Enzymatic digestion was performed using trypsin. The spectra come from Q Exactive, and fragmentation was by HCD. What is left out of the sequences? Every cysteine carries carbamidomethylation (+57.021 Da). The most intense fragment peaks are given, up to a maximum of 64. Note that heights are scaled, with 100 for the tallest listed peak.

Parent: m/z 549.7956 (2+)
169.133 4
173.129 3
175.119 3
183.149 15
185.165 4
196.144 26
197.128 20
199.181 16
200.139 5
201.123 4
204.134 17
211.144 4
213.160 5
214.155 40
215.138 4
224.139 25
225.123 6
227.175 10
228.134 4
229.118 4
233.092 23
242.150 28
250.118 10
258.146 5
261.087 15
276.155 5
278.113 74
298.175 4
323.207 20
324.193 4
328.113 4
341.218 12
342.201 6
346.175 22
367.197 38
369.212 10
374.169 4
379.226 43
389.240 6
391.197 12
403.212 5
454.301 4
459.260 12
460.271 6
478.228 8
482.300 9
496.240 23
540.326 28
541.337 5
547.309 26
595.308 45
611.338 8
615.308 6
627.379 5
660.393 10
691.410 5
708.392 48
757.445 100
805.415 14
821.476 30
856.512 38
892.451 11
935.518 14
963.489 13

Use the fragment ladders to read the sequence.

For the precursor at m/z 549.7956 in charge state 2+, the neutral mass is 1097.577 Da.

y ladder (C-terminus first), start = water + proton (19.018):
y2 204.134: +185.116 = a gap (could be G + K, in either order)
y3 367.197: +163.063 = Y
y4 496.240: +129.043 = E
y5 595.308: +99.068 = V
y6 708.392: +113.084 = L/I
y7 821.476: +113.084 = L/I
y8 935.518: +114.042 = N
End of the y ladder to MH+: 163.07 = Y

b series, read from the N-terminus, beginning at a proton (1.007):
b2 278.113: +277.106 = a gap (could be N + Y, in either order)
b3 391.197: +113.084 = L/I

So far the sequence reads YNLLVEY<185.116>, with masses in place of the unread parts. Any L could be I.

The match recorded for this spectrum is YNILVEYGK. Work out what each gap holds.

185.116: GK, 185.116 by calculation
The whole peptide comes to 1097.576 Da, against 1097.577 measured.

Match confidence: high, 99%
Annotated peaks: 204.134 -> y(2), 250.118 -> a(2), 261.087 -> b(2)-NH3, 278.113 -> b(2), 324.193 -> int LVE-H2O, 342.201 -> int LVE, 367.197 -> y(3), 374.169 -> b(3)-NH3, 391.197 -> b(3), 459.260 -> y(8)-H2O(2+), 478.228 -> y(4)-H2O, 496.240 -> y(4), 595.308 -> y(5), 708.392 -> y(6), 821.476 -> y(7), 935.518 -> y(8)
Probable second peptide in the scan: QIVPISALEK, charge 2, m/z 549.33; its peaks: 242.150 -> b(2), 276.155 -> y(2), 341.218 -> b(3), 389.240 -> y(3), 547.309 -> y(5), 660.393 -> y(6), 757.445 -> y(7), 856.512 -> y(8)